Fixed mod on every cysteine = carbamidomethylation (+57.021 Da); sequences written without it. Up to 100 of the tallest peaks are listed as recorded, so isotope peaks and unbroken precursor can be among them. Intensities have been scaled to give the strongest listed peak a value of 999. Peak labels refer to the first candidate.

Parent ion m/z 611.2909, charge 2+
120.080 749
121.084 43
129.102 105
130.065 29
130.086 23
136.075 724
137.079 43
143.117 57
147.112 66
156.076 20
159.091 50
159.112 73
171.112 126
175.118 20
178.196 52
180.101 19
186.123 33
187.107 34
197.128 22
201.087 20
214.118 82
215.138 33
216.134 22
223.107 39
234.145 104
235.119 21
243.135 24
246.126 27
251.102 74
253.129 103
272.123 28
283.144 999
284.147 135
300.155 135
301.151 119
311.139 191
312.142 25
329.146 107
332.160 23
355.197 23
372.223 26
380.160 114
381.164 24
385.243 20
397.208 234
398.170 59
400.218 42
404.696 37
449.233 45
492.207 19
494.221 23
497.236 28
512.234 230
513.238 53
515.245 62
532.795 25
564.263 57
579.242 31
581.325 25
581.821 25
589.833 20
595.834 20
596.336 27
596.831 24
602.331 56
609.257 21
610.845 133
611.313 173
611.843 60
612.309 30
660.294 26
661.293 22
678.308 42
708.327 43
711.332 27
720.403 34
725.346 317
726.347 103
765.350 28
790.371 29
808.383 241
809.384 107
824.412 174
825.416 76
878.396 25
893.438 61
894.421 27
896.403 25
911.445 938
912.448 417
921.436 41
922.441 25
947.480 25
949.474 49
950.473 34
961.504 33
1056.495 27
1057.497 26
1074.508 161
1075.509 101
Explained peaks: y1 +K at 147.112, y2 +S at 234.145, y3 +Y at 397.208, y4 +D at 512.234, y6 +NV at 725.346, y7 +V at 824.412, y8 +S at 911.445, y9 +Y at 1074.508, b2 +FY at 311.139, b3 +S at 398.170, b4 +V at 497.236, y1-H2O at 129.102, y1-NH3 at 130.086, y2-H2O at 216.134, y4-H2O at 494.221, y8-H2O at 893.438, y8-NH3 at 894.421, y9-H2O at 1056.495, b3-H2O at 380.160, a2 at 283.144, int SV-CO at 159.112, int VN-CO at 186.123, int SV at 187.107, int VN at 214.118, int YS-CO at 223.107, int YS at 251.102, int SVN at 301.151, int NVD at 329.146, int SVNV at 400.218, int NVDY at 492.207, Imm-F at 120.080, Imm-Y at 136.075, Imm-F 13C at 121.084, Imm-Y 13C at 137.079, a2 13C at 284.147, b2 13C at 312.142, b3-H2O 13C at 381.164, y4 13C at 513.238, y6 13C at 726.347, y7 13C at 825.416, y8 13C at 912.448, y9-H2O 13C at 1057.497, y9 13C at 1075.509
Candidates: {"FYSVNVDYSK": "firm, 99%"}
Modified residues: none
Theoretical neutral mass: 1220.5714 Da
Mass error: -3.4 ppm
Source protein: Cytochrome c oxidase subunit NDUFA4 (NDUFA4, O00483)
Position in protein: 64-73
Precursor neutral mass: 1220.567 Da

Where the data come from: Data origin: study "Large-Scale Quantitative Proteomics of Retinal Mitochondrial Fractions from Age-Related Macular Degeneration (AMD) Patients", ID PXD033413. The sample analysed here came from Homo sapiens. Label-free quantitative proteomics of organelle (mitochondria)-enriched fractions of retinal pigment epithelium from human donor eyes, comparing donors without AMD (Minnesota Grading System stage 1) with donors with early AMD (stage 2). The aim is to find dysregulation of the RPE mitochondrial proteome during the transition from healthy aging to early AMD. Conditions of this sample: material: retinal pigment epithelium, organelle-enriched fraction; clinical group: no AMD (Minnesota Grading System stage 1). Cleaved with trypsin. The mass spectrometer was Orbitrap Fusion Lumos.